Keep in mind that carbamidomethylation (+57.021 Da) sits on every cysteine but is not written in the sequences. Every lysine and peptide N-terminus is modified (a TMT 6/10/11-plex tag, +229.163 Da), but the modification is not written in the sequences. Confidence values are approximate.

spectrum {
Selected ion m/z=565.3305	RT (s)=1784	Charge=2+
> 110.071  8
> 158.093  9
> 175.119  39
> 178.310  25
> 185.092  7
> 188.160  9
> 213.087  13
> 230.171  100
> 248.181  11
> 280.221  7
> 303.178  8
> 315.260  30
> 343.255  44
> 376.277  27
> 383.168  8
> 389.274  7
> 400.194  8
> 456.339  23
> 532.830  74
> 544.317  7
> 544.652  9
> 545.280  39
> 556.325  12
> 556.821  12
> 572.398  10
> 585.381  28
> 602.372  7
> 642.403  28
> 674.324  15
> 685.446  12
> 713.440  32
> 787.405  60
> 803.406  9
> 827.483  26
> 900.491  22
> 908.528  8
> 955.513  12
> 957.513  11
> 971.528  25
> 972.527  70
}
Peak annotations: y1 +R (175.12); y2 +Q (303.18); y5 +GAN (545.28); y6 +E (674.32); y7 +L (787.41); b1 +I (343.26); b2 +L (456.34); b3 +E (585.38); b4 +G (642.40); b5 +A (713.44); b6 +N (827.48); y1-NH3 (158.09); y3-NH3 (400.19); a1 (315.26); a5 (685.45); prec-H2O^2 (556.33); prec-NH3^2 (556.82); whole tag (230.17)
Suggested sequence: ILEGANQR
ID confidence: near certain
Alternative assignments: none
Mods: only the fixed ones
Molecular formula: C45[13C]4H85N14[15N]O15
Calculated monoisotopic mass: 1128.6454 Da
Matched intensity: 58%
Bond coverage: 7 of 7
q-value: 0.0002
Observed mass: 1128.646 Da

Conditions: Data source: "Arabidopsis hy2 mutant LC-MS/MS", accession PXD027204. Derived from Arabidopsis thaliana. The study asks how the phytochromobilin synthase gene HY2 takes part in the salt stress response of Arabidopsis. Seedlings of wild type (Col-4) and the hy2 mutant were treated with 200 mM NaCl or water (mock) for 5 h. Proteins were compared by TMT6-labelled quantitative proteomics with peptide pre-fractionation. Experimental condition: strain: Col-4; material: seedlings; genotype: wild type; medium: half-strength Murashige and Skoog, 1% sucrose, agar; fraction: 5. enzyme=trypsin. MS2 spectra: HCD, acquired on Orbitrap Fusion Lumos.